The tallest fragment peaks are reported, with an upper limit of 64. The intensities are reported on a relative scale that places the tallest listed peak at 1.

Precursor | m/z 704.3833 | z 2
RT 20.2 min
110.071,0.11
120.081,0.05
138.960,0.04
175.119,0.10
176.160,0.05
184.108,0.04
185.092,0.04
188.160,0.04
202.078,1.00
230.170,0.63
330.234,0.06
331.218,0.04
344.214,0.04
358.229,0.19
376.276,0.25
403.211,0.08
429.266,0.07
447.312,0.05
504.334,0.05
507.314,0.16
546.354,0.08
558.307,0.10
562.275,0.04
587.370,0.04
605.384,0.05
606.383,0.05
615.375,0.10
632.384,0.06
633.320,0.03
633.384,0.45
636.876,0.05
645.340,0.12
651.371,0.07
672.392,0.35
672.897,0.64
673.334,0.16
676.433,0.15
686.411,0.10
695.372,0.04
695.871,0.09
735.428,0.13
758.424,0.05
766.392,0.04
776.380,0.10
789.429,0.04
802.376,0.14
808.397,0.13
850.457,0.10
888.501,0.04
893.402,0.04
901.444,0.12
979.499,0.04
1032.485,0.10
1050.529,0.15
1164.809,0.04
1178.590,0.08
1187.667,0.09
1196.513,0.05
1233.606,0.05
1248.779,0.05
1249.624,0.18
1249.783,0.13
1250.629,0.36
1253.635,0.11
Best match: [TMT6plex]-QAEDEVMK[TMT6plex]
Confidence: very strong
PTMs: a TMT 6/10/11-plex tag on the N-terminus and a TMT 6/10/11-plex tag on K8
Precursor error: +2.8 ppm
Precursor neutral mass: 1406.752 Da
Peak annotations: 376.276 y1; 507.314 y2; 606.383 y3; 735.428 y4; 850.457 y5; 979.499 y6; 1050.529 y7; 358.229 b1; 429.266 b2; 558.307 b3; 673.334 b4; 802.376 b5; 901.444 b6; 1032.485 b7; 330.234 a1; 645.340 a4; 695.372 p-H2O^2+; 695.871 p-NH3^2+; 230.170 cleaved tag

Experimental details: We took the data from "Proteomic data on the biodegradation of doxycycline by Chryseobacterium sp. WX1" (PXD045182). Taxon: Chryseobacterium sp. P567. The sample: strain: WX1; material: cells; time: 24 h; medium: doxycycline degradation medium. The sample was digested using trypsin. For these measurements the instrument was Orbitrap Exploris 480 and fragmentation was done by HCD.